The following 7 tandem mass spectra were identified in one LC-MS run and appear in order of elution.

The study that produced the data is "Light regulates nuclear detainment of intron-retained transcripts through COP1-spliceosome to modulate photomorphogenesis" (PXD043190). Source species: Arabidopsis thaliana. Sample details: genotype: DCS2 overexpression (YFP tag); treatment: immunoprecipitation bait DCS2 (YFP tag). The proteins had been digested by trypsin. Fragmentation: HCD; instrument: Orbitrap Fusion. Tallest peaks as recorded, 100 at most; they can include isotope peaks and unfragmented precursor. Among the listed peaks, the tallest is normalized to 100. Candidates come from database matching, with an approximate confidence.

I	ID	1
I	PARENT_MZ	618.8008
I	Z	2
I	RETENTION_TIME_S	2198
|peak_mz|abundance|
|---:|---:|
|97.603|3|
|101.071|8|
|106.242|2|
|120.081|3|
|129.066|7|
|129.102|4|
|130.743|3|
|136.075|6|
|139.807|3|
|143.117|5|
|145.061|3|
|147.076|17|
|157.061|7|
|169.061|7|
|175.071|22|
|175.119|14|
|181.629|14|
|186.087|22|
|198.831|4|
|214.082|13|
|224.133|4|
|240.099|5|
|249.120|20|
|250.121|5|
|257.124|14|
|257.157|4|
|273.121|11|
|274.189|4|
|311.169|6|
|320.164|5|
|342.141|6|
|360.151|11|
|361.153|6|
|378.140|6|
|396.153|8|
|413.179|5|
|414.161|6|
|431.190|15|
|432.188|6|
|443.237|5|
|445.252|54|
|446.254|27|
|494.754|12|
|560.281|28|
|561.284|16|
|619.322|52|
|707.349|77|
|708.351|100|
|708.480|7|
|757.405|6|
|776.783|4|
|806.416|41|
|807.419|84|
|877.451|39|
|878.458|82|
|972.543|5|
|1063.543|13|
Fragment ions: 175.119: y1, 274.189: y2, 445.252: y4, 560.281: y5, 707.349: y6, 806.416: y7, 877.451: y8, 175.071: b2, 360.151: b4, 431.190: b5, 257.157: y2-17, 157.061: b2-18, 214.082: b3-18, 342.141: b4-18, 413.179: b5-18, 414.161: b5-17, 147.076: a2, 145.061: internal SG, 186.087: internal GQ, 257.124: internal GQA, 273.121: internal SGQ, 101.071: imm. Q, 120.081: imm. F, 361.153: b4 13C, 446.254: y4 13C, 561.284: y5 13C
Proposed peptide: SSGQAVFDGNVR (0.99)

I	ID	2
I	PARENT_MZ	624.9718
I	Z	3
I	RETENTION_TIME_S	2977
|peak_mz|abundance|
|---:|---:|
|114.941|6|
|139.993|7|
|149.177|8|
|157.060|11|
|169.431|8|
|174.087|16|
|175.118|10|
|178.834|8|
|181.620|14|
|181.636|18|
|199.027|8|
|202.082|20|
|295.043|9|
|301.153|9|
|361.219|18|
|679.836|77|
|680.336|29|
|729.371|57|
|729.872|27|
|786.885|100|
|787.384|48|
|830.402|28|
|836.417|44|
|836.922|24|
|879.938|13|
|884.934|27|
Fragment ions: 175.118: y1, 361.219: y3, 830.402: y7, 679.836: y12^2, 729.371: y13^2, 786.885: y14^2, 836.417: y15^2, 879.938: y16^2, 202.082: b2, 301.153: b3, 174.087: a2, 680.336: y12^2 13C, 729.872: y13^2 13C, 787.384: y14^2 13C, 836.922: y15^2 13C
Proposed peptide: NSVDVGSLRDPQEDSVR (0.99)

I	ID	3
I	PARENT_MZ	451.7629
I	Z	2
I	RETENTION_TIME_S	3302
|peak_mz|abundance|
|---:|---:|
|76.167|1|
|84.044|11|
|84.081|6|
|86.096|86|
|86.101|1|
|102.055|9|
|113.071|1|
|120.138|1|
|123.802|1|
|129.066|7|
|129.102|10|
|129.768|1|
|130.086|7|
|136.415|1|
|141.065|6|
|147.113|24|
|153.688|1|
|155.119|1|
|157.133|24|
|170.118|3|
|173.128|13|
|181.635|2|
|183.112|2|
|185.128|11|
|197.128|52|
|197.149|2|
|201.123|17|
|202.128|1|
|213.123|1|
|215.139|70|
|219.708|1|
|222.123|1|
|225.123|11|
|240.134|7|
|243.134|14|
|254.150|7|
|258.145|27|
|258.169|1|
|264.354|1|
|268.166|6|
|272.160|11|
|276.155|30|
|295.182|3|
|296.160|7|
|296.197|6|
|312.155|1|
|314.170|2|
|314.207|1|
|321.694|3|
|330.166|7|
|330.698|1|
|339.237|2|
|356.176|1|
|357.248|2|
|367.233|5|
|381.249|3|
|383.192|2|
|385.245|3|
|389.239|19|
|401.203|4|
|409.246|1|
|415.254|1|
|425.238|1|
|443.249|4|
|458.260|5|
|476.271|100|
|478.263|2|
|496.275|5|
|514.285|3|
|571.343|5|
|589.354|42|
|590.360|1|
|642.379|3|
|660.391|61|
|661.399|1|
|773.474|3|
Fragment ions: 147.113: y1, 276.155: y2, 389.239: y3, 476.271: y4, 589.354: y5, 295.182: y5^2, 660.391: y6, 330.698: y6^2, 773.474: y7, 243.134: b2, 314.170: b3, 514.285: b5, 129.102: y1-18, 130.086: y1-17, 258.145: y2-18, 458.260: y4-18, 571.343: y5-18, 642.379: y6-18, 321.694: y6-18^2, 225.123: b2-18, 296.160: b3-18, 409.246: b4-18, 496.275: b5-18, 102.055: a1, 215.139: a2, 443.249: precursor-17^2, 157.133: internal LA-28, 173.128: internal LS-28, 183.112: internal LS-18, 185.128: internal LA, 201.123: internal LS, 254.150: internal ALS-18, 272.160: internal ALS, 296.197: internal LSL-18, 312.155: internal SLE-18, 314.207: internal LSL, 330.166: internal SLE, 385.245: internal LALS, 84.044: imm. E-18, 84.081: imm. K-17, 86.096: imm. L/I, 202.128: internal LS 13C, 590.360: y5 13C, 661.399: y6 13C
Proposed peptide: ELALSLEK (0.99)

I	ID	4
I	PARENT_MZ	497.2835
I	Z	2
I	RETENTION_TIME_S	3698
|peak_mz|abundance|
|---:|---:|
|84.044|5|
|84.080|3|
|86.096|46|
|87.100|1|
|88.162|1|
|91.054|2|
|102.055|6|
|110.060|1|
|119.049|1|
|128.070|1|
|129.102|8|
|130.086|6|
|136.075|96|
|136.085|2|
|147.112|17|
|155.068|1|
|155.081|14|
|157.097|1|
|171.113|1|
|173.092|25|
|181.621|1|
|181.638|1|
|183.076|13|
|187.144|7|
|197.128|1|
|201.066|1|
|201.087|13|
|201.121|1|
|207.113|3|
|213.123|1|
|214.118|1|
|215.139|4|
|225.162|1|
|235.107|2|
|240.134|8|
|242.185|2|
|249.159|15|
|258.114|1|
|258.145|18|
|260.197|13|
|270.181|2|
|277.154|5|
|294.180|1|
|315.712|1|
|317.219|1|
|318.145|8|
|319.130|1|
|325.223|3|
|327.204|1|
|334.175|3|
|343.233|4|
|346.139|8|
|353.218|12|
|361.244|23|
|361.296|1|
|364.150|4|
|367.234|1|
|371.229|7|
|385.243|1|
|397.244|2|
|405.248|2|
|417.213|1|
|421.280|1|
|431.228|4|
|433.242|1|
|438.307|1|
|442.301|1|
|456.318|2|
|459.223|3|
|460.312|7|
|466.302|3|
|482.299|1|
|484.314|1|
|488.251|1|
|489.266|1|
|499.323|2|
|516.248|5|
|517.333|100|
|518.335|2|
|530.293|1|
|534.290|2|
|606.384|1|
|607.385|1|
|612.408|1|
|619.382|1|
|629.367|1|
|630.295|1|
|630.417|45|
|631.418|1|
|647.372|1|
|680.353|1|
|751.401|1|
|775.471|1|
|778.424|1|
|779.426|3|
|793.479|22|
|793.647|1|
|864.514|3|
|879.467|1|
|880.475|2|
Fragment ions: 147.112: y1, 260.197: y2, 361.244: y3, 460.312: y4, 517.333: y5, 630.417: y6, 315.712: y6^2, 793.479: y7, 397.244: y7^2, 864.514: y8, 201.087: b2, 364.150: b3, 129.102: y1-18, 130.086: y1-17, 242.185: y2-18, 343.233: y3-18, 442.301: y4-18, 499.323: y5-18, 612.408: y6-18, 775.471: y7-18, 183.076: b2-18, 346.139: b3-18, 459.223: b4-18, 516.248: b5-18, 102.055: a1, 173.092: a2, 157.097: internal GV, 171.113: internal LG, 187.144: internal TI-28, 197.128: internal TI-18, 201.121: internal VT, 207.113: internal AY-28, 215.139: internal TI, 235.107: internal AY, 240.134: internal GVT-18, 249.159: internal YL-28, 258.145: internal GVT, 270.181: internal LGV, 277.154: internal YL, 334.175: internal YLG, 371.229: internal LGVT, 433.242: internal YLGV, 84.044: imm. E-18, 84.080: imm. K-17, 86.096: imm. L/I, 136.075: imm. Y, 87.100: imm. L/I 13C, 518.335: y5 13C, 631.418: y6 13C
Proposed peptide: EAYLGVTIK (0.99)

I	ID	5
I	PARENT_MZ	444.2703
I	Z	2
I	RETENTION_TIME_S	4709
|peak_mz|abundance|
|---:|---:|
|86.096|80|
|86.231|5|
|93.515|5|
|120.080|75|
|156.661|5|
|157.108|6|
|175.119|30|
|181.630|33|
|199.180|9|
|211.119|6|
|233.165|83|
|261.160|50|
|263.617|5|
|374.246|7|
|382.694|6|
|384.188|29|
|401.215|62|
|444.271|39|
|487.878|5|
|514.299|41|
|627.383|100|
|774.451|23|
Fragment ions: 175.119: y1, 401.215: y3, 514.299: y4, 627.383: y5, 774.451: y6, 261.160: b2, 374.246: b3, 157.108: y1-18, 384.188: y3-17, 233.165: a2, 444.271: precursor^2, 86.096: imm. L/I, 120.080: imm. F
Proposed peptide: LFLIPER (0.99)

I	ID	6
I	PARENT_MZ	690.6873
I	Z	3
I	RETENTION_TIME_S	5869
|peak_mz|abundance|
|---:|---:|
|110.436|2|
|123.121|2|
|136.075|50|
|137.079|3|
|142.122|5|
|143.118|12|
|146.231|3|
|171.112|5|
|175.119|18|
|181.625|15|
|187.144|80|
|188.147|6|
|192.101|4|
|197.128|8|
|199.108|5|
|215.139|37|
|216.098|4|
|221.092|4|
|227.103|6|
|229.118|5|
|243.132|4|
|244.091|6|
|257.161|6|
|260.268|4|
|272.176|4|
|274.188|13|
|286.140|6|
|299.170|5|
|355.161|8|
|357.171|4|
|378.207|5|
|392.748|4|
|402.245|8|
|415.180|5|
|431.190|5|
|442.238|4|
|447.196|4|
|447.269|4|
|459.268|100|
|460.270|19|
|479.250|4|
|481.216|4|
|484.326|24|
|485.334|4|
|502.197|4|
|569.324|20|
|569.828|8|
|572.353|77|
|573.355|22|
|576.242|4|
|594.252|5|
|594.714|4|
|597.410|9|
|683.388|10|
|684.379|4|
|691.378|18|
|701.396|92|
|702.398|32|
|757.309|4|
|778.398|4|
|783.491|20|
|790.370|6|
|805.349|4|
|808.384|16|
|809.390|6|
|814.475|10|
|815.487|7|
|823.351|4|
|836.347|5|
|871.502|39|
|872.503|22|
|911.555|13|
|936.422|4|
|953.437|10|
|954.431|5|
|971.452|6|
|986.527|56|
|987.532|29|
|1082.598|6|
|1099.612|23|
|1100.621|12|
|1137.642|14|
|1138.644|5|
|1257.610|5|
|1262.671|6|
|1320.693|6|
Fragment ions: 175.119: y1, 274.188: y2, 402.245: y3, 459.268: y4, 572.353: y5, 701.396: y6, 814.475: y7, 871.502: y8, 986.527: y9, 1099.612: y10, 1262.671: y11, 215.139: b2, 378.207: b3, 479.250: b4, 808.384: b8, 971.452: b9, 257.161: y2-17, 442.238: y4-17, 683.388: y6-18, 1082.598: y10-17, 197.128: b2-18, 790.370: b8-18, 953.437: b9-18, 187.144: a2, 143.118: internal GL-28, 171.112: internal GL, 216.098: internal TN, 221.092: internal GY, 229.118: internal LD, 243.132: internal LE, 286.140: internal LDG, 299.170: internal IGQ, 415.180: internal DGLE, 136.075: imm. Y, 137.079: imm. Y 13C, 188.147: a2 13C, 460.270: y4 13C, 573.355: y5 13C, 702.398: y6 13C, 809.390: b8 13C, 872.503: y8 13C, 987.532: y9 13C, 1100.621: y10 13C
Proposed peptide: TIYTGTNGYLDGLEIGQVR (0.99)
Organism: Arabidopsis thaliana

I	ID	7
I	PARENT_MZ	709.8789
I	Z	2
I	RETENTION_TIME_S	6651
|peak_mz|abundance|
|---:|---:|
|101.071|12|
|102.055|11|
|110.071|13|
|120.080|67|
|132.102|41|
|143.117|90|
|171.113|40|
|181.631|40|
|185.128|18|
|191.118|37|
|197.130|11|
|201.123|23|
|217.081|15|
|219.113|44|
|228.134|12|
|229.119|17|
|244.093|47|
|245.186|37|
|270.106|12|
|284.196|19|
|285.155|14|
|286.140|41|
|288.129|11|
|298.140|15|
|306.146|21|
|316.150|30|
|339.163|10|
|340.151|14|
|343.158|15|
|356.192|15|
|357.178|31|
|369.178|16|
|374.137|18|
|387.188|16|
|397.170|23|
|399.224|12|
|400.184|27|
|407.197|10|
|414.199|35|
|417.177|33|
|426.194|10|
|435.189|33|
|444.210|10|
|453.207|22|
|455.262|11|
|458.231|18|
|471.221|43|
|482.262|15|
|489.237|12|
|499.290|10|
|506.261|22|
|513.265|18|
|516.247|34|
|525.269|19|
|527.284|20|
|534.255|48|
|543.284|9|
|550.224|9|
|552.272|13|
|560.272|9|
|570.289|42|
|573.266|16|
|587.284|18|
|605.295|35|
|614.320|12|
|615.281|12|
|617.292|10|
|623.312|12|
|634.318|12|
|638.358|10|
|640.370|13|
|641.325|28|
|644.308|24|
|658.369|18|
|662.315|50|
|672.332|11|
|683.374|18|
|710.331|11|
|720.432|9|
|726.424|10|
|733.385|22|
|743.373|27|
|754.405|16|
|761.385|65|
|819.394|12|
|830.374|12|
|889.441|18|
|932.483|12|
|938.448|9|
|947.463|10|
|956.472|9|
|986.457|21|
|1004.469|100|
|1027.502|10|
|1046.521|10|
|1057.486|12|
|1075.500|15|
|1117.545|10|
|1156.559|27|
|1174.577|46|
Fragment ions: 132.102: y1, 245.186: y2, 658.369: y6, 219.113: b2, 306.146: b3, 435.189: b4, 534.255: b5, 605.295: b6, 662.315: b7, 761.385: b8, 889.441: b9, 1004.469: b10, 1117.545: b11, 1174.577: b12, 284.196: y3-18, 640.370: y6-18, 417.177: b4-18, 516.247: b5-18, 587.284: b6-18, 644.308: b7-18, 743.373: b8-18, 986.457: b10-18, 1156.559: b12-18, 191.118: a2, 506.261: a5, 634.318: a7, 733.385: a8, 228.134: internal VAG, 285.155: internal GVQ, 286.140: internal DLG, 298.140: internal SEV-18, 316.150: internal SEV, 343.158: internal VQD, 356.192: internal AGVQ, 357.178: internal QDL, 387.188: internal ASEV, 399.224: internal DLGI, 400.184: internal GVQD, 414.199: internal QDLG, 101.071: imm. Q, 102.055: imm. E, 120.080: imm. F
Proposed peptide: FASEVAGVQDLGIL (0.99)